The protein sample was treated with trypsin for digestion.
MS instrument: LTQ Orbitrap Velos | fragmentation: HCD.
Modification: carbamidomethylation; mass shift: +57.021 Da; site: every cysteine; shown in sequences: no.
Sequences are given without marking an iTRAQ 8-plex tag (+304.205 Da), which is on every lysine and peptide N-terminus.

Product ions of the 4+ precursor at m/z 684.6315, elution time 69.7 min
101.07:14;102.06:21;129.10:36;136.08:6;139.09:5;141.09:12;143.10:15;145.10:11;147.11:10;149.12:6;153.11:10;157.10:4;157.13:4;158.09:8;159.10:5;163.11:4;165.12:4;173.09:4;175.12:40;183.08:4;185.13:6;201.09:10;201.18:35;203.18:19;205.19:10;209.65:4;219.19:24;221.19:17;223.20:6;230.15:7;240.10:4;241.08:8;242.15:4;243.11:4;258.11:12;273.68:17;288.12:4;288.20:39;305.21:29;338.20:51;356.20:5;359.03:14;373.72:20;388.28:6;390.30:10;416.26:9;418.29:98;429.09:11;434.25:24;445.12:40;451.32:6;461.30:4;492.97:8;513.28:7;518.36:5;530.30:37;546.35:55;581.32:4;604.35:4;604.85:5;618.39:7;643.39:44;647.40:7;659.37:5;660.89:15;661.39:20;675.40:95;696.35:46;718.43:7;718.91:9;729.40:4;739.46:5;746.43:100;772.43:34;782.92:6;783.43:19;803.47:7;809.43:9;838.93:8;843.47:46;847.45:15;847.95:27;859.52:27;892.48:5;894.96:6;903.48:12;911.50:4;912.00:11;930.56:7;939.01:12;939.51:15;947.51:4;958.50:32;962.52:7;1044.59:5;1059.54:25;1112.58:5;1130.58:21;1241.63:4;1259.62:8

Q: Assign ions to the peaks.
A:
b4 746.43
b1 418.29
b3 675.40
b2 546.35
y7 843.47
y5 643.39
y1 175.12
y2 288.20
y4 530.30
y6 772.43
y8 958.50
cleaved tag 305.21
b5 859.52
y9 1059.54
E immonium 102.06
y10 1130.58
y14++ M+1 939.51
Q immonium 101.07
internal QE 258.11
y13++ 903.48
y14++ 939.01
internal EA 201.09
a1 390.30
y3 416.26
y11 1259.62
y1-NH3 158.09
y4-NH3 513.28
b6 930.56
a4 718.43
b9++ 803.47
internal ANK 618.39
a3 647.40
internal AL 185.13
y13-NH3++ 894.96
b7 1044.59
y10-H2O 1112.58
a2 518.36
internal LNQ 356.20
internal QL 242.15
internal AT 173.09
internal EA-H2O 183.08
b4-NH3 729.40
internal QE-H2O 240.10
internal AL-CO 157.13
internal ATD 288.12
internal NQ 243.11
y11-H2O 1241.63

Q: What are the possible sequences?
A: LQEALANKEATDAELNQLR 0.99

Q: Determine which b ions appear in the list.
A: b1, b2, b3, b4, b5, b6, b7 and b9.